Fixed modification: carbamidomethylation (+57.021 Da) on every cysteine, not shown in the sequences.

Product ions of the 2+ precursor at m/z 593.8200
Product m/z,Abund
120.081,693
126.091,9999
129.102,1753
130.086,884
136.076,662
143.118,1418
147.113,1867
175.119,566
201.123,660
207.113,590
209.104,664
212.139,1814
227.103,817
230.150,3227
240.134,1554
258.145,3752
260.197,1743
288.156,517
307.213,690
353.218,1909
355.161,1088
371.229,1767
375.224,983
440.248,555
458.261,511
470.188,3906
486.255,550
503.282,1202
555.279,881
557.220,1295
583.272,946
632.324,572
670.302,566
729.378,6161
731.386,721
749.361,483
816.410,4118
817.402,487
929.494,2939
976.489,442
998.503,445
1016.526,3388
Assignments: y1-H2O (129.102) | y1-NH3 (130.086) | a1 (143.118) | y1 (147.113) | internal-SL (201.123) | internal-PE (227.103) | a2 (230.150) | b2-H2O (240.134) | b2 (258.145) | y2 (260.197) | internal-SLS (288.156) | b3-H2O (353.218) | internal-PEQ (355.161) | b3 (371.229) | y3 (375.224) | b4-H2O (440.248) | b4 (458.261) | internal-PEQD (470.188) | y4-NH3 (486.255) | y4 (503.282) | internal-PEQDI (583.272) | y5 (632.324) | y6 (729.378) | y7 (816.410) | y8 (929.494) | y9 (1016.526)
ID: [Acetyl]-KSLSPEQDIK 95%; else K[Acetyl]SLSPEQDIK 5%
Chemical formula: C51H87N13O19
Calculated mass: 1185.6241 Da
Error: +1.1 ppm
Intensity explained: 70%
Bonds covered: 9 of 9
Species: Homo sapiens

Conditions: Derived from Homo sapiens. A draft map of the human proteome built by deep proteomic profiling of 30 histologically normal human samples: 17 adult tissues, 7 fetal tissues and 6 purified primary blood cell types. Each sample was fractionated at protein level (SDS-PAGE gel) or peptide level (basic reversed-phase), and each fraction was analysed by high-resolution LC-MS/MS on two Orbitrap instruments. Experimental condition: clinical group: histologically normal; time: adult; material: retina; extract: basic reversed-phase peptide fractionation; method: basic reversed-phase fractionation, LTQ Orbitrap Elite; fraction: 17. Digestion protease: trypsin. Frag. method: HCD.